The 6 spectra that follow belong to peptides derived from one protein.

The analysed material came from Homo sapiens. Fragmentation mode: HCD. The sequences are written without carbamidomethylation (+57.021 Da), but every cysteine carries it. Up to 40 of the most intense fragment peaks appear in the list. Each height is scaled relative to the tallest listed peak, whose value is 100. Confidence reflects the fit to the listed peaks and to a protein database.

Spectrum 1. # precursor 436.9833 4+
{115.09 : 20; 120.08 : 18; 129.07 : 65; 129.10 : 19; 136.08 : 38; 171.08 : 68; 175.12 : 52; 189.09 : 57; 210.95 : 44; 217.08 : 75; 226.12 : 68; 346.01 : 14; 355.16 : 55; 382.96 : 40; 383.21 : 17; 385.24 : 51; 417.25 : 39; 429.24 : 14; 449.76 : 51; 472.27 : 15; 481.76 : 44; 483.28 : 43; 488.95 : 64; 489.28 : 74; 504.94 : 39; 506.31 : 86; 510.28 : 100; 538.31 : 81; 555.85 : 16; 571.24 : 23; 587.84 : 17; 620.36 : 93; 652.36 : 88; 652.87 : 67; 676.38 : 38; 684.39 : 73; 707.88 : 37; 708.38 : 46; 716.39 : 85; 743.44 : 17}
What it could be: {"TDPQEVLEM[Oxidation]RNKIR": 0.99}
Peak identities:
- y1+, 175.12
- y6++, 417.25
- y7++, 481.76
- y8++, 538.31
- y9++, 587.84
- y10++, 652.36
- y11++, 716.39
- y12+++, 510.28
- y12++++, 382.96
- b2+, 217.08
- b5+, 571.24
- y6-CH4SO++, 385.24
- y7-CH4SO++, 449.76
- y8-CH4SO++, 506.31
- y10-CH4SO++, 620.36
- y11-CH4SO++, 684.39
- y11-NH3++, 707.88
- a2+, 189.09
- internal PQE, 355.16
- y12++++ isotope, 383.21
- y11-NH3++ isotope, 708.38

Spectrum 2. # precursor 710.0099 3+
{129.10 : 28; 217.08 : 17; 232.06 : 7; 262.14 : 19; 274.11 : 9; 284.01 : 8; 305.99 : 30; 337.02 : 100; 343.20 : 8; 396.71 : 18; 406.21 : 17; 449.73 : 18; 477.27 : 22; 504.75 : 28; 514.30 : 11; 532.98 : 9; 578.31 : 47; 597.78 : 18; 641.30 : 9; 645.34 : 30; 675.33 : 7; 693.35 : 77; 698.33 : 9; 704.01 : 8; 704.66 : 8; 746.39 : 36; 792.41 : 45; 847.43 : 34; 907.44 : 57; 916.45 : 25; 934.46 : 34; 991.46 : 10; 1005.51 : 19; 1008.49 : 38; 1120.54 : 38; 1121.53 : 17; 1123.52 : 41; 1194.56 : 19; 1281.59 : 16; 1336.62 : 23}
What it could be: {"KGLSQMTTSADTDVDTSKDK": 0.99}
Peak identities:
- y2+, 262.14
- y4+, 477.27
- y5+, 578.31
- y6+, 693.35
- y7+, 792.41
- y7++, 396.71
- y8+, 907.44
- y9+, 1008.49
- y9++, 504.75
- y10+, 1123.52
- y11+, 1194.56
- y11++, 597.78
- y12+, 1281.59
- y12++, 641.30
- b5+, 514.30
- b6+, 645.34
- b7+, 746.39
- b8+, 847.43
- b9+, 934.46
- b10+, 1005.51
- b11+, 1120.54
- b13+, 1336.62
- b19++, 991.46
- y1-H2O+, 129.10
- y6-H2O+, 675.33
- b9-H2O+, 916.45
- prec-H2O+++, 704.01
- internal DT, 217.08
- internal SAD, 274.11

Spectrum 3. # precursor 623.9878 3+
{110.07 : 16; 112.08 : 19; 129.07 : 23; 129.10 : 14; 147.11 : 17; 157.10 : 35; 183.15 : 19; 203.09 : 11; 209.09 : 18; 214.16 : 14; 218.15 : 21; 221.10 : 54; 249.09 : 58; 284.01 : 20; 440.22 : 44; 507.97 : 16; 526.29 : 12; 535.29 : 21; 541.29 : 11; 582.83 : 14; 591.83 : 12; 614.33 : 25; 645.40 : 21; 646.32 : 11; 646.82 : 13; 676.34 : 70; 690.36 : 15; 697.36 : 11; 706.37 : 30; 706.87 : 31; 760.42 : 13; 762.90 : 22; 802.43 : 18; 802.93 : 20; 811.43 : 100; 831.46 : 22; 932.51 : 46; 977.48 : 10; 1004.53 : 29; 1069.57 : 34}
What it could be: {"M[Oxidation]TPINDLHTADSLNLAK": 0.99}
Peak identities:
- y1+, 147.11
- y2+, 218.15
- y6+, 645.40
- y7+, 760.42
- y8+, 831.46
- y9+, 932.51
- y10+, 1069.57
- y10++, 535.29
- y11++, 591.83
- y13++, 706.37
- y14++, 762.90
- y15++, 811.43
- y15+++, 541.29
- b2+, 249.09
- y1-H2O+, 129.10
- y10-H2O++, 526.29
- y11-H2O++, 582.83
- y13-H2O++, 697.36
- y15-H2O++, 802.43
- y15-NH3++, 802.93
- a2+, 221.10
- internal PIND, 440.22
- internal PINDLH, 690.36
- Imm-H, 110.07
- y13++ isotope, 706.87

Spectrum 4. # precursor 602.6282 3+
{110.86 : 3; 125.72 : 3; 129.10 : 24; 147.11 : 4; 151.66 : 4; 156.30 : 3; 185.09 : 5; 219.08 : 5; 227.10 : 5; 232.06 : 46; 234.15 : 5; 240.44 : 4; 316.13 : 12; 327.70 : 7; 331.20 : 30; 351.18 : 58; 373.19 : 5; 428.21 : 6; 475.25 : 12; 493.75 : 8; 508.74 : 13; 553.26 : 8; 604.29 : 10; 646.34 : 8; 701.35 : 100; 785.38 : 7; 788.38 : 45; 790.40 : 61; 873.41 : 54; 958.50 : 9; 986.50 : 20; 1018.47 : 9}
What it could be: {"KTESVTSGPMSPEGSPSK": 0.99}
Peak identities:
- y1+, 147.11
- y2+, 234.15
- y3+, 331.20
- y5+, 475.25
- y6+, 604.29
- y7+, 701.35
- y7++, 351.18
- y8+, 788.38
- y10++, 508.74
- b6+, 646.34
- b8+, 790.40
- b11++, 553.26
- y1-H2O+, 129.10
- internal SP, 185.09
- internal MS, 219.08
- internal PE, 227.10
- internal PMS, 316.13

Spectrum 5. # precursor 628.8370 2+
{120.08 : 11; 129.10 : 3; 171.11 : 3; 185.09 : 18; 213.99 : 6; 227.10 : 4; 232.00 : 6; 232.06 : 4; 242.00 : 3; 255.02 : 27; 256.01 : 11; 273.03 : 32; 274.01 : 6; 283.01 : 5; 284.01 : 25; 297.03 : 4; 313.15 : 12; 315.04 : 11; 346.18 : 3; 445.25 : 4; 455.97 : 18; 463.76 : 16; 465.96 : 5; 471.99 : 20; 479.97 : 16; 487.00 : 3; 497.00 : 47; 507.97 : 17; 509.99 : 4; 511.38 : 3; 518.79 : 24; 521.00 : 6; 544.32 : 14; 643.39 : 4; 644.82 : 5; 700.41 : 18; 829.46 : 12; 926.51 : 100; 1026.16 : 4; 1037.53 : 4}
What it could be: {"TTQPEGVVVNGR": 0.99}
Peak identities:
- y3+, 346.18
- y4+, 445.25
- y5+, 544.32
- y6+, 643.39
- y7+, 700.41
- y8+, 829.46
- y9+, 926.51
- y9++, 463.76
- y10-H2O++, 518.79
- b2-H2O+, 185.09
- b3-H2O+, 313.15
- internal PE, 227.10

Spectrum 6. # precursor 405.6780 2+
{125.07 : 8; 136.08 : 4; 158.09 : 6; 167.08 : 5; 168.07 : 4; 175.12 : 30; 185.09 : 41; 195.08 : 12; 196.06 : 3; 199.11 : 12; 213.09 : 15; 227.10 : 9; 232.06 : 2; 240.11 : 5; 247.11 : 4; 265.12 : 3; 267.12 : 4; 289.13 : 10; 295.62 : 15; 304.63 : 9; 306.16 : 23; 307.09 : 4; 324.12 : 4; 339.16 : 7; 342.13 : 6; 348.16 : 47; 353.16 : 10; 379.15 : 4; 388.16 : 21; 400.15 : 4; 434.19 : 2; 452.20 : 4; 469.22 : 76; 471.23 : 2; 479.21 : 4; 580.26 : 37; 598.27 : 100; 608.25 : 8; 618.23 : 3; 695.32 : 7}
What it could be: {"DPEYMR": 0.99}
Peak identities:
- y1+, 175.12
- y2+, 306.16
- y3+, 469.22
- y4+, 598.27
- y5+, 695.32
- y5++, 348.16
- b2+, 213.09
- b3+, 342.13
- y1-NH3+, 158.09
- y2-NH3+, 289.13
- y3-NH3+, 452.20
- y4-H2O+, 580.26
- y5-H2O++, 339.16
- b2-H2O+, 195.08
- b3-H2O+, 324.12
- a2+, 185.09
- internal PE-CO, 199.11
- internal PE, 227.10
- Imm-Y, 136.08

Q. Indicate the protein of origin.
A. Beta-adducin (ADD2, P35612).

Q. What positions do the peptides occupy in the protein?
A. DPEYMR (28-33), MTPINDLHTADSLNLAK (112-128), TDPQEVLEMRNKIR (490-503), TTQPEGVVVNGR (641-652), KGLSQMTTSADTDVDTSKDK (664-683), KTESVTSGPMSPEGSPSK (683-700).

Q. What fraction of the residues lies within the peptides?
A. Residues covered: 86; residues in the protein: 726; coverage: 12%.